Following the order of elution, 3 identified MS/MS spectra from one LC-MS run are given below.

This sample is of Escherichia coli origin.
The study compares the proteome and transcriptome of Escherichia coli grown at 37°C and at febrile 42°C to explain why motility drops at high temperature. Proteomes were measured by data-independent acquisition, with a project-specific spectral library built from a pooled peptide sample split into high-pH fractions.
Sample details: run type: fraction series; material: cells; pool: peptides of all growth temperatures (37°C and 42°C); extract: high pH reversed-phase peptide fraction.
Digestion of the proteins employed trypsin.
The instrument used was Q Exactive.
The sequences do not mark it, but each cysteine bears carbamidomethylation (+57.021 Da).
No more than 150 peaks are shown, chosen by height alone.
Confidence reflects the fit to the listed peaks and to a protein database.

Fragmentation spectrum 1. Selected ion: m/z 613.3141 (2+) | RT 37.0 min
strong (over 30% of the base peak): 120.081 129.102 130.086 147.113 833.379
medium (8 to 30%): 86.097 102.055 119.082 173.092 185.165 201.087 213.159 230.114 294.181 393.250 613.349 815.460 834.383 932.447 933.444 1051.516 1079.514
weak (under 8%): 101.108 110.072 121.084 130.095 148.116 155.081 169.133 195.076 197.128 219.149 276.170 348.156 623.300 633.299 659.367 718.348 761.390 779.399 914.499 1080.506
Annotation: 101.108: imm K | 102.055: imm E | 120.081: imm F | 121.084: imm F iso1 | 129.102: y(1)-H2O | 130.086: y(1)-NH3 | 147.113: y(1) | 148.116: y(1) iso1 | 173.092: a(2) | 201.087: b(2) | 276.170: y(2)-H2O | 294.181: y(2) | 348.156: b(3) | 393.250: y(3) | 623.300: y(5) | 718.348: b(6) | 761.390: y(6)-H2O | 779.399: y(6) | 833.379: b(7) | 834.383: b(7) iso1 | 932.447: b(8) | 933.444: b(8) iso1 | 1051.516: a(9) | 1079.514: b(9)
Putative peptide: AEFVRDDVFK
Match confidence: secure, 99%
Modified residues: none
Chemical formula: C56H84N14O17
Theoretical neutral mass: 1224.6139 Da
Source protein: Ribosomal RNA large subunit methyltransferase I (rlmI, Q8XD85)

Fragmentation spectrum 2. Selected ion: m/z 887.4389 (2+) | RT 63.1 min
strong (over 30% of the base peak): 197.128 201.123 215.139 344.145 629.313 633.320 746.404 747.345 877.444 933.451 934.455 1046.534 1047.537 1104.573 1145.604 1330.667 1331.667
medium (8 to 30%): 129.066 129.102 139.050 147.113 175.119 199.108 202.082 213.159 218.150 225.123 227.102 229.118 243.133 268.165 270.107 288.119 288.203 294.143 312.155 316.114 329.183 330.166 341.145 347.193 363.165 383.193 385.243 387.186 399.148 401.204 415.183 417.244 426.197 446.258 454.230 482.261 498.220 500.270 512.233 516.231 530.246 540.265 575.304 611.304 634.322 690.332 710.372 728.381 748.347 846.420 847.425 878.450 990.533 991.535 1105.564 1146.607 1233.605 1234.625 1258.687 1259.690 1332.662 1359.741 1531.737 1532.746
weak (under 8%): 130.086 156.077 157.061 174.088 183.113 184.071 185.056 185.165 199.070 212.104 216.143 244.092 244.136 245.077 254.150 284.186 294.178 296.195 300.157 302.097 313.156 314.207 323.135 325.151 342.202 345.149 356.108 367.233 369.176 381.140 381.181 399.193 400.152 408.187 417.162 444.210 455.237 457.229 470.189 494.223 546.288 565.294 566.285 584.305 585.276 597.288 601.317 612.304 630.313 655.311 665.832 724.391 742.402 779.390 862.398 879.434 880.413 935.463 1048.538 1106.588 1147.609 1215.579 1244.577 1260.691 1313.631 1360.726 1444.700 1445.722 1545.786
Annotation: 175.119: y(1) | 215.139: a(2) | 216.143: a(2) iso1 | 225.123: b(2)-H2O | 243.133: b(2) | 244.136: b(2) iso1 | 288.203: y(2) | 312.155: b(3)-H2O | 313.156: b(3)-H2O iso1 | 323.135: NPE-H2O internal | 330.166: b(3) | 341.145: NPE internal | 417.244: y(3) | 426.197: b(4)-H2O | 444.210: b(4) | 454.230: PENL internal | 455.237: PENL internal iso1 | 546.288: y(4) | 633.320: y(5) | 634.322: y(5) iso1 | 665.832: y(11)++ | 746.404: y(6) | 877.444: y(7) | 878.450: y(7) iso1 | 880.413: b(8)-NH3 | 990.533: y(8) | 991.535: y(8) iso1 | 1104.573: y(9) | 1233.605: y(10) | 1313.631: y(11)-NH3 | 1330.667: y(11) | 1331.667: y(11) iso1 | 1332.662: y(11) iso2 | 1444.700: y(12) | 1531.737: y(13) | 1532.746: y(13) iso1
Putative peptide: EISNPENLMLSEELR
Match confidence: secure, 99%
Modified residues: none
Chemical formula: C74H124N20O28S
Theoretical neutral mass: 1772.8615 Da
Source protein: ECF RNA polymerase sigma-E factor (rpoE, P0AGB8)
Apparently also in the isolation window: VEDATLVLSVGDEVEAK, charge 2, m/z 887.46; its peaks: 147.113: y(1) | 218.150: y(2) | 229.118: b(2) | 344.145: b(3) | 347.193: y(3) | 415.183: b(4) | 446.258: y(4) | 516.231: b(5) | 575.304: y(5) | 629.313: b(6) | 690.332: y(6) | 728.381: b(7) | 846.420: y(8) | 933.451: y(9) | 1046.534: y(10) | 1145.604: y(11) | 1258.687: y(12) | 1359.741: y(13)

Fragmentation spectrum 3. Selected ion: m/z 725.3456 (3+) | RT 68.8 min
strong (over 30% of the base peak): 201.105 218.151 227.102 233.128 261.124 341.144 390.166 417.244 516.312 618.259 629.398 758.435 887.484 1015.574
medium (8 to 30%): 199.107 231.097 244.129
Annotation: 218.151: y(2) | 231.097: b(2) | 341.144: PEN internal | 390.166: PYE internal | 417.244: y(4) | 516.312: y(5) | 618.259: PYEPM internal | 629.398: y(6) | 758.435: y(7) | 887.484: y(8)
Putative peptide: ETPYEPMPENVEEIVAQAK
Match confidence: probable, 90%
Modified residues: none
Chemical formula: C95H148N22O34S
Theoretical neutral mass: 2173.0249 Da
Source protein: Peptide transporter CstA (cstA, P15078)